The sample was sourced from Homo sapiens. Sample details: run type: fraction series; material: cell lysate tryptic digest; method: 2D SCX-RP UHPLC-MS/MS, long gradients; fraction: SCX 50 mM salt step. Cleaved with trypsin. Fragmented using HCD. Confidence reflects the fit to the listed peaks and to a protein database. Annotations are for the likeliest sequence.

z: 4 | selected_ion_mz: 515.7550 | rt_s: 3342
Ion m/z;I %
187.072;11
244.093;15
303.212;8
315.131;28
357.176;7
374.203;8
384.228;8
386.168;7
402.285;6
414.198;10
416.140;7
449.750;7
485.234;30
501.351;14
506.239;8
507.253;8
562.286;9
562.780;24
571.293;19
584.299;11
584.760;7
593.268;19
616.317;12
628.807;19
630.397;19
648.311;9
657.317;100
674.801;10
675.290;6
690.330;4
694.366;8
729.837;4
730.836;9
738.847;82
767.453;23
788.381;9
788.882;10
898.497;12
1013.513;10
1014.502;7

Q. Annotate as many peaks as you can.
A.
m/z 303.212: y2
m/z 402.285: y3
m/z 501.351: y4
m/z 630.397: y5
m/z 767.453: y6
m/z 384.228: y6^2+
m/z 898.497: y7
m/z 449.750: y7^2+
m/z 1013.513: y8
m/z 571.293: y9^2+
m/z 628.807: y10^2+
m/z 657.317: y11^2+
m/z 738.847: y12^2+
m/z 788.381: y13^2+
m/z 357.176: b4
m/z 485.234: b5
m/z 584.299: b6
m/z 562.286: y9-18^2+
m/z 562.780: y9-17^2+
m/z 648.311: y11-18^2+
m/z 729.837: y12-18^2+
m/z 187.072: internal AD
m/z 244.093: internal DQ
m/z 315.131: internal ADQ
m/z 414.198: internal VADQ
m/z 416.140: internal GDQD
m/z 788.882: y13^2+ isotope

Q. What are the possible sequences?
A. AVADQVYGDQDMHEVVRK [99%]

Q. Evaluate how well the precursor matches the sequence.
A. Expected m/z 515.7521; deviation +5.6 ppm.

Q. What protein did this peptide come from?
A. OTU domain-containing protein 5 (OTUD5, Q96G74), residues 228 to 245.